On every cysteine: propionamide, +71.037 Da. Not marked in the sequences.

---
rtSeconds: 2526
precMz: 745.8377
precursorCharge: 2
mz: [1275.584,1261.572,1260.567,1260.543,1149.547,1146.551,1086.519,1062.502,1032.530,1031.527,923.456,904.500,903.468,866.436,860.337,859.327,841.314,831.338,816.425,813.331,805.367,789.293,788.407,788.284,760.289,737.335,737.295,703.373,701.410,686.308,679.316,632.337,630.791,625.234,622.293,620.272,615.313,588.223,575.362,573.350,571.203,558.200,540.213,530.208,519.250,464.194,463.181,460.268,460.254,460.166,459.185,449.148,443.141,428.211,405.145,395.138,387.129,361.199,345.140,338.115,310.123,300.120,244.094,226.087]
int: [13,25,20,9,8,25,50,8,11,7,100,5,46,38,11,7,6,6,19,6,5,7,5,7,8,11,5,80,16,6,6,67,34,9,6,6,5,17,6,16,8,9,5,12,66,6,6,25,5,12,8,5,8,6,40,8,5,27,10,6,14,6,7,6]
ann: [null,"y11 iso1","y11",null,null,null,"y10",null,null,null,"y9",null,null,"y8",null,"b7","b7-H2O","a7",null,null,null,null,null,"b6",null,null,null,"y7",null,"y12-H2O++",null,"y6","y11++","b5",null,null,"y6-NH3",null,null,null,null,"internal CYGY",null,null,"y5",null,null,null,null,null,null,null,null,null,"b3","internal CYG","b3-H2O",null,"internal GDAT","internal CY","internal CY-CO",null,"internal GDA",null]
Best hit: TECYGYALGDATR
P(correct): 99%
Modifications: only the fixed ones
Formula: C63H95N17O23S
Calculated mass: 1489.6507 Da
Cleavages seen: 7 of 12
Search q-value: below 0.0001
From protein: Serine/threonine-protein phosphatase 5 (PPP5C, P53041)
Protein's organism: Homo sapiens
Neutral mass: 1489.661 Da

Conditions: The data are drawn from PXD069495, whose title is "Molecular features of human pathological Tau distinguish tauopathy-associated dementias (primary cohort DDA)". Origin (species): Homo sapiens. The proteins were cleaved with trypsin. Acquisition was done on timsTOF Pro.